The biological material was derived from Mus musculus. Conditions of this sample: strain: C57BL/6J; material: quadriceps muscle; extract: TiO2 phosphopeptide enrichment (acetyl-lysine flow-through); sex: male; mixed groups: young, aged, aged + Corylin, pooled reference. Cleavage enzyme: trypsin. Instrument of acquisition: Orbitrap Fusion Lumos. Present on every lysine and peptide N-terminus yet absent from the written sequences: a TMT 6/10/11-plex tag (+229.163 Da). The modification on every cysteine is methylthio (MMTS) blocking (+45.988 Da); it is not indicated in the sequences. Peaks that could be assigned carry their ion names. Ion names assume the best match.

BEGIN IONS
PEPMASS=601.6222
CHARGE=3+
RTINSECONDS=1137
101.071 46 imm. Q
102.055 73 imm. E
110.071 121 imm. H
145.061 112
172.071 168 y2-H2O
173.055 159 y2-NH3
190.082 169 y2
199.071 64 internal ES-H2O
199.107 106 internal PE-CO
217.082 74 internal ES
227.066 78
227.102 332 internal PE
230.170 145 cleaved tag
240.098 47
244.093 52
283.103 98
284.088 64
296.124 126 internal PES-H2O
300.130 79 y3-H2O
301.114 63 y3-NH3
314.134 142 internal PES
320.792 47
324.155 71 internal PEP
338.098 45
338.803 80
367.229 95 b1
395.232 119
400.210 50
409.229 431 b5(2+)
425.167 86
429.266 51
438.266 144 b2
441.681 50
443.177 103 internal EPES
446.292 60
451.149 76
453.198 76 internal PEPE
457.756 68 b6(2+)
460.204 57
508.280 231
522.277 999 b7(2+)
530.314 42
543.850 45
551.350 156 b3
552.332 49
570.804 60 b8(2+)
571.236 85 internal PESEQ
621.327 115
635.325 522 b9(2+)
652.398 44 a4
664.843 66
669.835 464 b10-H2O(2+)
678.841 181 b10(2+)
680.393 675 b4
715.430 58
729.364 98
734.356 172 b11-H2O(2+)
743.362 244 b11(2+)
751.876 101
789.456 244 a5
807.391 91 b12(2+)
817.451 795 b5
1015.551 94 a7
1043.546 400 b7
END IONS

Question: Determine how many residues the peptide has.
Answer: A total of 14 residues.

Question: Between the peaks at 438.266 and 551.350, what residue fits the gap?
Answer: Difference 113.084, in line with leucine or isoleucine (L/I) (residue mass 113.084).

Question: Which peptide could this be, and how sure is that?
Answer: HALEHPEPESEQNG
Assignment confidence: 0.99

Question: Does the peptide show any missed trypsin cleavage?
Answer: Zero missed sites.